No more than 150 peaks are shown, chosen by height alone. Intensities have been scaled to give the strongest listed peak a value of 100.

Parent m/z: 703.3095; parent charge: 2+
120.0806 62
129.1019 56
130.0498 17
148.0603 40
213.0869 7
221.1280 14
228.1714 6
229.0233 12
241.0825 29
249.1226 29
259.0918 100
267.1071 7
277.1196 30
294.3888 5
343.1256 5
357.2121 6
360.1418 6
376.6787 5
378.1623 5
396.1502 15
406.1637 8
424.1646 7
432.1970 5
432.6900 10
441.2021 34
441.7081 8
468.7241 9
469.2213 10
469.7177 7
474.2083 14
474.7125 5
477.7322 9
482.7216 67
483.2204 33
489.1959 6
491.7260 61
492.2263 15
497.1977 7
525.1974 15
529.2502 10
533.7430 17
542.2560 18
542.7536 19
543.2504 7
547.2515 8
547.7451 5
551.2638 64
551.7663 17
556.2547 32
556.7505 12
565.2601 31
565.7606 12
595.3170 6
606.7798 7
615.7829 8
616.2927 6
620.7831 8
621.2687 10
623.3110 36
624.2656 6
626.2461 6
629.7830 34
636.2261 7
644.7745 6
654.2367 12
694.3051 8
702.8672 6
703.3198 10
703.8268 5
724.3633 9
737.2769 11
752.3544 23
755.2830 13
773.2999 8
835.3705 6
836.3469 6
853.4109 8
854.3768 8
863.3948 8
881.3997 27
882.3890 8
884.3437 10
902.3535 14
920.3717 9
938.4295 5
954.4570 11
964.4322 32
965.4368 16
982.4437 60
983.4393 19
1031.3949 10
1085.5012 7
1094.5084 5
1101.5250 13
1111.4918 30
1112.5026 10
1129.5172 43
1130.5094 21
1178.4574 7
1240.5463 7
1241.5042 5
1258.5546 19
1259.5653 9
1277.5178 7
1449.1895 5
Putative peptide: KVEEHEETFEE
Confidence: confident, 99%
Molecular formula: C60H88N14O25
Calculated mass: 1404.6045 Da
Precursor error: -0.0 ppm
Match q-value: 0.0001
From protein: Neurofilament medium polypeptide (NEFM, P07197)
Location: 882-892
Organism: Homo sapiens
Precursor neutral mass: 1404.604 Da
Fragment assignments: 120.0806 = imm. F, 130.0498 = y1-H2O, 148.0603 = y1, 221.1280 = int. TF-CO, 228.1714 = b2, 249.1226 = int. TF, 259.0918 = y2-H2O, 267.1071 = int. EH, 277.1196 = int. FE, 357.2121 = b3, 360.1418 = int. EET, 376.6787 = b6 2+, 378.1623 = int. ETF, 396.1502 = int. EEH, 406.1637 = y3-H2O, 424.1646 = y3, 432.1970 = b7-H2O 2+, 432.6900 = b7-NH3 2+, 441.2021 = b7 2+, 441.7081 = b7 2+ isotope, 469.2213 = b4-NH3, 482.7216 = b8-H2O 2+, 483.2204 = b8-H2O 2+ isotope, 491.7260 = b8 2+, 492.2263 = b8 2+ isotope, 497.1977 = int. HEET, 525.1974 = y8 2+, 556.2547 = b9-H2O 2+, 565.2601 = b9 2+, 565.7606 = b9 2+ isotope, 595.3170 = a5, 620.7831 = b10-H2O 2+, 621.2687 = b10-NH3 2+, 623.3110 = b5, 629.7830 = b10 2+, 694.3051 = precursor-H2O 2+, 724.3633 = a6, 752.3544 = b6, 863.3948 = b7-H2O, 881.3997 = b7, 902.3535 = y7-H2O, 920.3717 = y7, 964.4322 = b8-H2O, 965.4368 = b8-H2O isotope, 982.4437 = b8, 983.4393 = b8 isotope, 1031.3949 = y8-H2O, 1101.5250 = a9, 1111.4918 = b9-H2O, 1112.5026 = b9-H2O isotope, 1129.5172 = b9, 1178.4574 = y9, 1240.5463 = b10-H2O, 1258.5546 = b10, 1259.5653 = b10 isotope, 1277.5178 = y10

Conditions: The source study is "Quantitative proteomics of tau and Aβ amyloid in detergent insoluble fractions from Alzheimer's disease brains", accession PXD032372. The material is from Homo sapiens. Sample conditions: material: frontal cortex; clinical group: Alzheimer's disease. Protease: Lys-N. The spectra come from Orbitrap Eclipse, and fragmentation was by HCD.